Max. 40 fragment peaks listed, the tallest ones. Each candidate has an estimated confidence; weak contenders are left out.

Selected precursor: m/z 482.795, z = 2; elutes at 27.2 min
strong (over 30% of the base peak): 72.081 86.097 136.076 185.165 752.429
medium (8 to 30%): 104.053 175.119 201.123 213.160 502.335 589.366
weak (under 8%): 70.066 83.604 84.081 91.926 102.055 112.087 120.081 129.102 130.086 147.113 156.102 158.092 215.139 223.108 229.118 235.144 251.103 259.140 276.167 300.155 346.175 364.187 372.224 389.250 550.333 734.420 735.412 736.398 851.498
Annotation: 175.119 -> y(1)+ +R | 276.167 -> y(2)+ +T | 389.250 -> y(3)+ +L | 502.335 -> y(4)+ +L | 589.366 -> y(5)+ +S | 752.429 -> y(6)+ +Y | 851.498 -> y(7)+ +V | 213.160 -> b(2)+ +LV | 158.092 -> y(1)-NH3+ | 259.140 -> y(2)-NH3+ | 372.224 -> y(3)-NH3+ | 734.420 -> y(6)-H2O+ | 185.165 -> a(2)+ | 201.123 -> int SL | 215.139 -> int LT | 223.108 -> int YS-CO | 251.103 -> int YS | 346.175 -> int YSL-H2O | 364.187 -> int YSL | 72.081 -> immonium V | 86.097 -> immonium L/I | 112.087 -> immonium R-NH3 | 136.076 -> immonium Y
Hits: {"LVYSLLTR": "99%"}
Mods: none; Calculated monoisotopic mass: 963.5753 Da; Matched intensity: 89%; Bond coverage: 7 of 7; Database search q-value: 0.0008; Protein's organism: Coprothermobacter proteolyticus; Neutral mass: 963.575 Da; Residues whose order the peaks leave open: none

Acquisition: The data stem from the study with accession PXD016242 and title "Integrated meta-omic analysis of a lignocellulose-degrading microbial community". Experimental condition: organism: SEM1b microbial consortium (Ruminiclostridium thermocellum, Coprothermobacter proteolyticus, Methanothermobacter thermautotrophicus and others); material: cells from culture; medium: spruce cellulose medium; time: 13 h. Proteins were cut into peptides with trypsin. The measurements used Q Exactive as the mass spectrometer and HCD for fragmentation.